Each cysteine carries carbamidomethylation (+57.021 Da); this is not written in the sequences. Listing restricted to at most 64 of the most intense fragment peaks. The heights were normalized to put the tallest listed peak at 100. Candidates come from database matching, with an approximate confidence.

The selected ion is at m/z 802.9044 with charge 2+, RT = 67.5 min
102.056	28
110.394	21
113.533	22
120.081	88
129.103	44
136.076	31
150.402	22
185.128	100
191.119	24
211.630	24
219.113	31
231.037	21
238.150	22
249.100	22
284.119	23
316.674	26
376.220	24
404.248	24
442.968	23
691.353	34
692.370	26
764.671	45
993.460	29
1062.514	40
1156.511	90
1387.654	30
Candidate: LAETQEEISAEVSAK - 0.90
Modifications: none
Formula: C67H113N17O28
Calculated monoisotopic mass: 1603.7941 Da
Mass error: +0.1 ppm
Share of listed intensity explained: 33%
Bond coverage: 5 of 14
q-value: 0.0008
Protein match: Putative RNA-binding protein Luc7-like 1 (Luc7l, Q9CYI4)
Location: 108-122
Species: Mus musculus
Precursor neutral mass: 1603.794 Da
Stretches of unproven order: L1-A2, E3-Q5, E6-I8, S9-E11, V12-S13, A14-K15
Annotation: [(102.056, "immonium E"), (129.103, "y1-18"), (185.128, "b2"), (404.248, "y4"), (691.353, "y7"), (1062.514, "y10"), (1387.654, "b13")]

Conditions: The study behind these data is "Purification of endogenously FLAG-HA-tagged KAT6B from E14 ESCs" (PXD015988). Species of origin: Mus musculus. Enzymatic digestion was performed using trypsin. These are HCD spectra acquired on Orbitrap Fusion Lumos.